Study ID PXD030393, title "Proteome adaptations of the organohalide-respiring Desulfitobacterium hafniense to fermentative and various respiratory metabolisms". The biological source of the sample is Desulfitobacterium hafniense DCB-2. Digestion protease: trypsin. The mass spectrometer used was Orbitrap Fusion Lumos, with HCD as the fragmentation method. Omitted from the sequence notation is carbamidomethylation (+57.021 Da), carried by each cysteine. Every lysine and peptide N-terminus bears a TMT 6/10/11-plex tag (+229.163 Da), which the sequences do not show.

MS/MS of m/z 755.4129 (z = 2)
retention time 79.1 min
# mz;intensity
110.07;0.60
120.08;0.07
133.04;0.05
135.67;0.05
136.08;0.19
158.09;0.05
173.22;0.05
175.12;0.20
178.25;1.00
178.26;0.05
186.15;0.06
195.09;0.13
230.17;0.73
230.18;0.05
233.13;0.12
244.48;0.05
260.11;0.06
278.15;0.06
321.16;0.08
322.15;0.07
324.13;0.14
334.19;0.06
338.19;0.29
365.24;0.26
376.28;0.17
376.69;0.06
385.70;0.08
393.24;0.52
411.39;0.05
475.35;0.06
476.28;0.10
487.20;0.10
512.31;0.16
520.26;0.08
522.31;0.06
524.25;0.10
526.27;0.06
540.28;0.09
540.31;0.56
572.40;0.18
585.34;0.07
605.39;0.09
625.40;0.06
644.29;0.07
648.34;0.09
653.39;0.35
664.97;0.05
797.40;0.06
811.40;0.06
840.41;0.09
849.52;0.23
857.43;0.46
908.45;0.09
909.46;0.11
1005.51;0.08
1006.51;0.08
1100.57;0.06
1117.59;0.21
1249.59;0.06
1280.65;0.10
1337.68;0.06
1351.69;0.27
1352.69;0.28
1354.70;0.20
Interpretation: YFIPVHGEYR (99%)
Modifications: only the fixed ones; Elemental formula: C70[13C]4H105N16[15N]O17; Calculated monoisotopic mass: 1508.7979 Da; Matched intensity: 59%; Organism: Desulfitobacterium hafniense; Peptide ends: one end was not made by the enzyme; Order taken from the database: P4-V5
Peak labels: 175.12 is y1, 338.19 is y2, 524.25 is y4, 857.43 is y7, 1117.59 is y9, 393.24 is b1, 540.31 is b2, 653.39 is b3, 849.52 is b5, 522.31 is b7++, 158.09 is y1-NH3, 321.16 is y2-NH3, 644.29 is y5-NH3, 322.15 is y5-H2O++, 840.41 is y7-NH3, 1100.57 is y9-NH3, 365.24 is a1, 512.31 is a2, 625.40 is a3, 195.09 is int(HG), 324.13 is int(HGE), 334.19 is int(PVH), 487.20 is int(HGEY), 520.26 is int(PVHGE), 110.07 is Imm-H, 120.08 is Imm-F, 136.08 is Imm-Y, 230.17 is cleaved tag